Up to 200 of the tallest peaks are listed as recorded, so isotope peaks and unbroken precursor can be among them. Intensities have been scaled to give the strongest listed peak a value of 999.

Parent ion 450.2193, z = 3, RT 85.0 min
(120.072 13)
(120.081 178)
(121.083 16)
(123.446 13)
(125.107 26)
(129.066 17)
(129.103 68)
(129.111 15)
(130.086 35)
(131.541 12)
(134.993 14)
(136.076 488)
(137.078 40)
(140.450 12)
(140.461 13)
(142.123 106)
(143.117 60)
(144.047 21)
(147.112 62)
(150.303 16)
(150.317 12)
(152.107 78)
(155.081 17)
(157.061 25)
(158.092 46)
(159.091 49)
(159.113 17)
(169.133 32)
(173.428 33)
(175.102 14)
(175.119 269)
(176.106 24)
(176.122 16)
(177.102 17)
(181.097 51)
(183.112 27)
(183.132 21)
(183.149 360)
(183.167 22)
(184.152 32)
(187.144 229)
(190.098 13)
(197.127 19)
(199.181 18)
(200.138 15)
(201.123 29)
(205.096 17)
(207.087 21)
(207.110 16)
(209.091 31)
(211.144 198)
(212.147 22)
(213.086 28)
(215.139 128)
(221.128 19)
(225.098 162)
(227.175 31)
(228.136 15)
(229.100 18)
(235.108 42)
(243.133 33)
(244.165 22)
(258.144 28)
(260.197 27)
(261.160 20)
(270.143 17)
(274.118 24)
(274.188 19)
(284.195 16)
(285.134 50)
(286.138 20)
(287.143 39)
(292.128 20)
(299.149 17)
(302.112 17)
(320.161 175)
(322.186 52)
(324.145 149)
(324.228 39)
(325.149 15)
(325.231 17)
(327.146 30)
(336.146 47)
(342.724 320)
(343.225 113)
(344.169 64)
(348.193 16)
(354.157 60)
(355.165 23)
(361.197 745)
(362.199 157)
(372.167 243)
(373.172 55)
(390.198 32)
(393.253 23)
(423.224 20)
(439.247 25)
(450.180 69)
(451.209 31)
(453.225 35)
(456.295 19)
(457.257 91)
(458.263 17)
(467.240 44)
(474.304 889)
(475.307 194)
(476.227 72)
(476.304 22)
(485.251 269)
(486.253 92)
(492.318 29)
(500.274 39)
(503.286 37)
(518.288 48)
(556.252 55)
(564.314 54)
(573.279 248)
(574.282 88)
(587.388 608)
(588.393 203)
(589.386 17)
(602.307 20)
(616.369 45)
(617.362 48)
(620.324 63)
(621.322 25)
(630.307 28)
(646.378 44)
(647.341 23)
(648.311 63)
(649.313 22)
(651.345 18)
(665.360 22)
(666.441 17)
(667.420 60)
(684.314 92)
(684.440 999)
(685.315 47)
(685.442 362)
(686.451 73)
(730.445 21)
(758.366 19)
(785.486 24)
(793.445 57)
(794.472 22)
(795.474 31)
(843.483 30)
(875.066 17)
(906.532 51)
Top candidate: HSFLYQPDWR (very strong)
Mods: none
Formula: C64H85N17O16
Monoisotopic mass: 1347.6360 Da
Precursor mass error: +0.0 ppm
Matched intensity: 33%
Protein: Squalene synthase (FDFT1, P37268)
Residues: 101-110
Organism: Homo sapiens
Neutral mass: 1347.636 Da
Peak assignments: 120.081 imm(F), 121.083 imm(F) iso1, 136.076 imm(Y), 137.078 imm(Y) iso1, 158.092 y1-NH3+, 159.091 imm(W), 175.119 y1+, 176.122 y1+ iso1, 207.087 b2-H2O+, 225.098 b2+, 287.143 y4++, 344.169 a3+, 348.193 SFL internal, 354.157 b3-H2O+, 361.197 y2+, 362.199 y2+ iso1, 372.167 b3+, 373.172 b3+ iso1, 457.257 a4+, 458.263 a4+ iso1, 467.240 b4-H2O+, 476.227 y3+, 485.251 b4+, 486.253 b4+ iso1, 556.252 y4-NH3+, 573.279 y4+, 574.282 y4+ iso1, 630.307 b5-H2O+, 648.311 b5+, 649.313 b5+ iso1, 684.314 y5-NH3+, 685.315 y5-NH3+ iso1, 758.366 b6-H2O+

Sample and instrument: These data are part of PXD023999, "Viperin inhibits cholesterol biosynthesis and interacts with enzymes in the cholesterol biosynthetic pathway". The sample was sourced from Homo sapiens. Proteolytic enzyme: trypsin. The measurements used Orbitrap Fusion as the mass spectrometer and HCD for fragmentation.